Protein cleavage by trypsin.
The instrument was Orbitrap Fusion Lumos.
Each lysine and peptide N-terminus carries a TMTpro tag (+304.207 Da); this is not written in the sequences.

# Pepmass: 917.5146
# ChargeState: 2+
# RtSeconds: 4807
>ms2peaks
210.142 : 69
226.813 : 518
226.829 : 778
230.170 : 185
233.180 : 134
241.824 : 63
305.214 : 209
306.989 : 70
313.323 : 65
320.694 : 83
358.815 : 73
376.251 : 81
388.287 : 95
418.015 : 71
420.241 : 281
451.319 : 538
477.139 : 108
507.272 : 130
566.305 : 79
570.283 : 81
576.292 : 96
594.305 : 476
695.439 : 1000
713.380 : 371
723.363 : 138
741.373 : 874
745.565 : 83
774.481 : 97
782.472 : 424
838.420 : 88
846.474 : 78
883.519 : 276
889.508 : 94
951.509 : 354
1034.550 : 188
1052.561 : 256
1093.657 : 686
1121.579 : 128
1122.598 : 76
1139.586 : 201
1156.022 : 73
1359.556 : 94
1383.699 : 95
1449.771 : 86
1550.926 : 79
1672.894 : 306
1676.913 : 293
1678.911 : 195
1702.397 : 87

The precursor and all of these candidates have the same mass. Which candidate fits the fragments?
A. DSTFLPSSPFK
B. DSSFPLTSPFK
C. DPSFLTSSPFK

B, which is DSSFPLTSPFK. Series b and y, matched ions: 8 for A, 14 for B and 7 for C.

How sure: 0.99
Peak labels:
305.21: cleaved tag
420.24: b1
451.32: y1
507.27: b2
566.31: a3
576.29: b3-H2O
594.31: b3
695.44: y3
713.38: a4
723.36: b4-H2O
741.37: b4
782.47: y4
838.42: b5
883.52: y5
951.51: b6
1034.55: b7-H2O
1052.56: b7
1093.66: y7
1121.58: b8-H2O
1139.59: b8
1383.70: b10